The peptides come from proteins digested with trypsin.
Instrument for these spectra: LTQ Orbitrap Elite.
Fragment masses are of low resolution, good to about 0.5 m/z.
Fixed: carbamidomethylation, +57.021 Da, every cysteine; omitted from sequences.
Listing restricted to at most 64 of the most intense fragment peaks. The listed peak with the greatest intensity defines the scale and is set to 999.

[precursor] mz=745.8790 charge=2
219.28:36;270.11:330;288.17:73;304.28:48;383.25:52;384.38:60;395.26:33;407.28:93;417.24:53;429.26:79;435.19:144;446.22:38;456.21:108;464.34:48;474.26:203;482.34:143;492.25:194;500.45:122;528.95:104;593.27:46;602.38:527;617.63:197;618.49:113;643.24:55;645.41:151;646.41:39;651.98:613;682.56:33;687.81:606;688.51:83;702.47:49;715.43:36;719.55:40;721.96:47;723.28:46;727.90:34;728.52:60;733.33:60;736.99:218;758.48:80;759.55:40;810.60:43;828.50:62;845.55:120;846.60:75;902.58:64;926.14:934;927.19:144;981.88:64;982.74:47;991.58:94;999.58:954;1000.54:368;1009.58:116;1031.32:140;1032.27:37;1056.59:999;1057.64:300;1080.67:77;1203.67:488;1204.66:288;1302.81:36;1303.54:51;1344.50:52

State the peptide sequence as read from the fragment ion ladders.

The precursor sits at m/z 745.8790 with charge 2+, so the neutral mass is 1489.743 Da.

From a start of water plus a proton (19.018), the y ions read from the C-terminal end:
y? 395.26: +376.24 = residues left unassigned
y? 482.34: +87.08 = S
y? 645.41: +163.07 = Y
y? 758.48: +113.07 = L/I
y? 845.55: +87.07 = S
y? 902.58: +57.03 = G
y? 999.58: +97.00 = P
y? 1056.59: +57.01 = G
y? 1203.67: +147.08 = F
y? 1302.81: +99.14 = V
From the last y ion to the intact peptide (MH+): 187.94 = tentatively G + M, or S + T, order unknown

With a proton (1.007) as the starting point, the b ladder from the N-terminus reads:
b? 288.17: +287.16 = tentatively M + R, or T + W, order unknown
b? 435.19: +147.02 = F
b? 492.25: +57.06 = G
b? 646.41: +154.16 = tentatively G + P, order unknown
b? 733.33: +86.92 = S
b? 1009.58: +276.25 = tentatively E + F, or E + M(+15.99), or L/I + Y, order unknown

Result: [187.94 Da]VFGPGSLYS[376.24 Da], incomplete where a mass is shown. Read L as L or I.

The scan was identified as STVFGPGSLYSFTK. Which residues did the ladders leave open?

- ST: calculated 188.080, observed 187.94
- FTK: calculated 376.211, observed 376.24
Calculated mass 1489.745 Da; observed 1489.743 Da.

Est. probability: 99%
Matched peaks: 395.26 -> y_3, 482.34 -> y_4, 645.41 -> y_5, 758.48 -> y_6, 845.55 -> y_7, 902.58 -> y_8, 999.58 -> y_9, 500.45 -> y_9^2, 1056.59 -> y_10, 528.95 -> y_10^2, 1203.67 -> y_11, 602.38 -> y_11^2, 1302.81 -> y_12, 651.98 -> y_12^2, 702.47 -> y_13^2, 288.17 -> b_3, 435.19 -> b_4, 492.25 -> b_5, 646.41 -> b_7, 733.33 -> b_8, 1009.58 -> b_10, 270.11 -> b_3-18, 417.24 -> b_4-18, 474.26 -> b_5-18, 715.43 -> b_8-18, 991.58 -> b_10-18, 407.28 -> a_4, 736.99 -> p-18^2, 759.55 -> y_6 iso1, 1000.54 -> y_9 iso1, 1057.64 -> y_10 iso1, 1204.66 -> y_11 iso1